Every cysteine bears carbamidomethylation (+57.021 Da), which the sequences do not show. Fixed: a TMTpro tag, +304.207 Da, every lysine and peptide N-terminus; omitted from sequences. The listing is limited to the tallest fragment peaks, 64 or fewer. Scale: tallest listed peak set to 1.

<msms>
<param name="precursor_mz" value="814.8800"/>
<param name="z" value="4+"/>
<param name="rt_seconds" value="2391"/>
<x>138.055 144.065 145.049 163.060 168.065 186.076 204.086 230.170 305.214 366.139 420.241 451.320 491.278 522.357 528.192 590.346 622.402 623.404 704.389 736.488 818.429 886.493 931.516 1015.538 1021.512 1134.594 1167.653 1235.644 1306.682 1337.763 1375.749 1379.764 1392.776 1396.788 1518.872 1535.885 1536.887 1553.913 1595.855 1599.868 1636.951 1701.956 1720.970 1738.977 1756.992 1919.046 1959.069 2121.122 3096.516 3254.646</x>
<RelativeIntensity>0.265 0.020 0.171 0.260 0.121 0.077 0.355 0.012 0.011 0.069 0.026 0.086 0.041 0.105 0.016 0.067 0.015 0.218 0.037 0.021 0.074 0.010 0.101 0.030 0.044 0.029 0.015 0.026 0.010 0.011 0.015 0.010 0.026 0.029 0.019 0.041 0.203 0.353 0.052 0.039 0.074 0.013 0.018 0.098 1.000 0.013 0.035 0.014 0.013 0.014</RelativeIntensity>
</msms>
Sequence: DAVNN[Glycan:HexNAc2Hex8]ITAK - 90%
PTMs: an N-glycan of composition HexNAc2Hex8 on N5 | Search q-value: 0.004 | Measured neutral mass: 3255.491 Da | Order not fixed by the main ion series: none
Assignments: 451.320 y(1), 522.357 y(2), 623.404 y(3), 736.488 y(4), 420.241 b(1), 491.278 b(2), 590.346 b(3), 704.389 b(4), 818.429 b(5), 931.516 b(6), 1015.538 b(7)-17, 138.055 ox HexNAc fragment, 144.065 ox HexNAc fragment, 168.065 ox HexNAc-2H2O, 186.076 ox HexNAc-H2O, 204.086 ox HexNAc, 366.139 ox HexHexNAc, 528.192 ox Hex2HexNAc, 1553.913 Y0, 1756.992 Y1, 305.214 cleaved tag

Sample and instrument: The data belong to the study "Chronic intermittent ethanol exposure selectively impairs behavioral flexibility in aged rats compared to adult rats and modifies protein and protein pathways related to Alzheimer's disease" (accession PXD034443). The sample material stems from Rattus norvegicus. Sample conditions: material: hippocampus; time: aged (70 weeks old at start); tmt mix: ethanol gavage and water gavage rats; fraction: 23. Enzyme: trypsin. Spectra from Q Exactive HF.